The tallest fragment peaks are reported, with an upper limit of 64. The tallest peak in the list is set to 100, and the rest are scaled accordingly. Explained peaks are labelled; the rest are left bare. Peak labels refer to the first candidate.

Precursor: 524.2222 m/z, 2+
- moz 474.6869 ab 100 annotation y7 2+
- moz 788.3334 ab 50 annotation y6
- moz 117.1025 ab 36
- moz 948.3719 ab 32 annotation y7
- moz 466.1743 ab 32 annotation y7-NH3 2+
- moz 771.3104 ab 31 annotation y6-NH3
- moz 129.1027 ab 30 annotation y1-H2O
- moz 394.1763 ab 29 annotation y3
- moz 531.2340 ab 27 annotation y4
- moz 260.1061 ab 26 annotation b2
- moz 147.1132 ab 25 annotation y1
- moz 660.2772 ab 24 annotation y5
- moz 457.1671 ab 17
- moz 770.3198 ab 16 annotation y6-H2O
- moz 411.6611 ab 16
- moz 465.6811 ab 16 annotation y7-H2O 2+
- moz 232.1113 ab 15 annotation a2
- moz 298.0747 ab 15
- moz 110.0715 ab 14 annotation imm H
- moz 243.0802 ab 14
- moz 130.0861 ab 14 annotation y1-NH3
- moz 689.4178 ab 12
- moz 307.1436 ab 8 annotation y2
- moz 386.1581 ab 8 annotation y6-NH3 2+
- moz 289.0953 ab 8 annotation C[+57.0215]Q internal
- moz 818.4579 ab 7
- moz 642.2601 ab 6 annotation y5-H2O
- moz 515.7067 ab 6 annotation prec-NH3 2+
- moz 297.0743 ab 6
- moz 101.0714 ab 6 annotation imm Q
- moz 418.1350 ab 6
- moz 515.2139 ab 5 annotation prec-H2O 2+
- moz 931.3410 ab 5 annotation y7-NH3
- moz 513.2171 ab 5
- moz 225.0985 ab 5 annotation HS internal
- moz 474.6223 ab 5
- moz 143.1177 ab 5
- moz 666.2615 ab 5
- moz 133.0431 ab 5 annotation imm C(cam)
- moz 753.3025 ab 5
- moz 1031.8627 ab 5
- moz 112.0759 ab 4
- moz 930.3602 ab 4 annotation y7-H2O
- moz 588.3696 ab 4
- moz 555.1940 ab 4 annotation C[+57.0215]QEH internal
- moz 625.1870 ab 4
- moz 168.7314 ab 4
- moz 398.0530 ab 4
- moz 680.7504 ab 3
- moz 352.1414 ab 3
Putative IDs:
1) VC[+57.0215]QEHSC[+57.0215]K [high, 99%]
Modifications: carbamidomethylation on C2 and carbamidomethylation on C7
Formula: C40H66N14O15S2
Backbone bonds with an ion: 7 of 7
From protein: IgGFc-binding protein (FCGBP, Q9Y6R7)
Measured neutral mass: 1046.430 Da

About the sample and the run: The sample comes from Homo sapiens. The experiment used HCD for fragmentation.